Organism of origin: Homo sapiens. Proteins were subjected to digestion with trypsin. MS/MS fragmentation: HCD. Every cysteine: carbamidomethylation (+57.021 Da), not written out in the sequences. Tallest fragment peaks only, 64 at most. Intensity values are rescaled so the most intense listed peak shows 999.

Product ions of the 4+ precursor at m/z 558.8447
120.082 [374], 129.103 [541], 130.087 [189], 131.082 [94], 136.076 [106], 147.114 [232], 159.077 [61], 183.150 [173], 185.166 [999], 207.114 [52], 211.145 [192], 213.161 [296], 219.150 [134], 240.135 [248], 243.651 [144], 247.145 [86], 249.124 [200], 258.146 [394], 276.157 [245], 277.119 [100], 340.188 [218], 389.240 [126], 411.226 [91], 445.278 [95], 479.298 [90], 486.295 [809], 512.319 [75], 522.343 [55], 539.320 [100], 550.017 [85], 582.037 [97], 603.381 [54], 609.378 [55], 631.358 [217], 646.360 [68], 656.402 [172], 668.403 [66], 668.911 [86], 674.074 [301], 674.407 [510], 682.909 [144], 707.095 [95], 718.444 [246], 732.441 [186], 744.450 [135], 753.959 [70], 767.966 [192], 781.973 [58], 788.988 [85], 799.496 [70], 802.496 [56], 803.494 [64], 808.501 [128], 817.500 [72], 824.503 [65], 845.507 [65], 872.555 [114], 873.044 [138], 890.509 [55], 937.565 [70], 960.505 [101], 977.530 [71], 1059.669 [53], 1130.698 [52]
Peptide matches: {"IVFEKKLRIKSSFVAPLEK": "99%"}
Calculated mass: 2231.3406 Da | Protein match: Pigment epithelium-derived factor (SERPINF1, P36955) | Organism: Homo sapiens | Observed mass: 2231.350 Da
Annotation: Imm-F 120.08, y1-H2O 129.10, y1-NH3 130.09, y1 147.11, int(PL-CO) 183.15, a2 185.17, int(PL) 211.15, b2 213.16, int(VF-CO) 219.15, y4++ 243.65, int(VF) 247.15, int(FE-CO) 249.12, y2-H2O 258.15, y2 276.16, int(FE) 277.12, int(PLE) 340.19, y3 389.24, int(APLE) 411.23, y4 486.30, y5-H2O 539.32, y15+++ 582.04, y6 656.40, y17+++ 674.07, y17+++ isotope 674.41, y18+++ 707.10, y13++ 744.45, b13++ 788.99, y14-H2O++ 799.50, y14++ 808.50, y15++ 872.56, y8 890.51, y9-NH3 960.51, y9 977.53